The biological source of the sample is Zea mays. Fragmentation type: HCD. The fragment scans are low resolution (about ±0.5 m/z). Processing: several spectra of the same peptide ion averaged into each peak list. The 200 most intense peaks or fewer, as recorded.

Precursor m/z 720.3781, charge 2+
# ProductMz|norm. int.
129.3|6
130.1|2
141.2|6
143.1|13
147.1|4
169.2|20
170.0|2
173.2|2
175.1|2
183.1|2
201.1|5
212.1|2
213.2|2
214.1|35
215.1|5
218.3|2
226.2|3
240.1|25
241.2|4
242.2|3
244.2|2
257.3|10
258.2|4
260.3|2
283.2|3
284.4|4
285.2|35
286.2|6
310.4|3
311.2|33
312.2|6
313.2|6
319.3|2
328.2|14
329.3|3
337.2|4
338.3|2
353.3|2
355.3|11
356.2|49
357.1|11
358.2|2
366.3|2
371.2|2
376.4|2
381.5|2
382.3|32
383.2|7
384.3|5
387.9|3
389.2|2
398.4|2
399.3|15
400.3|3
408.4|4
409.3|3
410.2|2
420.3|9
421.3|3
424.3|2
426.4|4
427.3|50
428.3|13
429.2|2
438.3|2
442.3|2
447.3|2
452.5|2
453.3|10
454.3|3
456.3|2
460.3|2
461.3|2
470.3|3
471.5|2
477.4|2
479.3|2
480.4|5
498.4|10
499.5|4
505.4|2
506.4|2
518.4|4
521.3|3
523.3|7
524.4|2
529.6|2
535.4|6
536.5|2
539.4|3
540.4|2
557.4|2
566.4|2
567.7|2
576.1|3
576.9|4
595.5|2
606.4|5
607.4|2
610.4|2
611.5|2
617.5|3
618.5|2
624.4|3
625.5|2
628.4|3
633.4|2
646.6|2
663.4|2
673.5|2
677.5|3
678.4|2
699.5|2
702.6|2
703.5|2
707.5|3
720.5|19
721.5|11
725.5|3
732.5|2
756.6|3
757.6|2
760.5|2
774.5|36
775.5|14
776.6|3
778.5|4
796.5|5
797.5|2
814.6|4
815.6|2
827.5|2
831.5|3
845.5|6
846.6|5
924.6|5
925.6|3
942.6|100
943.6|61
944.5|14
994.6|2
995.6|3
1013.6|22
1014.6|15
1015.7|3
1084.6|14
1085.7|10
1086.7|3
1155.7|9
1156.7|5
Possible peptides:
* AAAAAAAPAPAADTTAK | 99%
Chemical formula: C61H102N18O22 | Explained intensity: 57% | Cleavages seen: 15 of 16 | Order not shown by the fragments: none
Assignments: [(147.1, "y1"), (218.3, "y2"), (319.3, "y3"), (420.3, "y4"), (535.4, "y5"), (606.4, "y6"), (677.5, "y7"), (774.5, "y8"), (845.5, "y9"), (942.6, "y10"), (1013.6, "y11"), (1084.6, "y12"), (1155.7, "y13"), (143.1, "b2"), (214.1, "b3"), (285.2, "b4"), (356.2, "b5"), (427.3, "b6"), (498.4, "b7"), (201.1, "y2-NH3"), (924.6, "y10-H2O"), (995.6, "y11-H2O"), (257.3, "a4"), (328.2, "a5"), (399.3, "a6"), (470.3, "a7"), (357.1, "b5 13C"), (421.3, "y4 13C"), (428.3, "b6 13C"), (499.5, "b7 13C"), (536.5, "y5 13C"), (607.4, "y6 13C"), (775.5, "y8 13C"), (925.6, "y10-H2O 13C"), (943.6, "y10 13C"), (1014.6, "y11 13C"), (1085.7, "y12 13C"), (1156.7, "y13 13C")]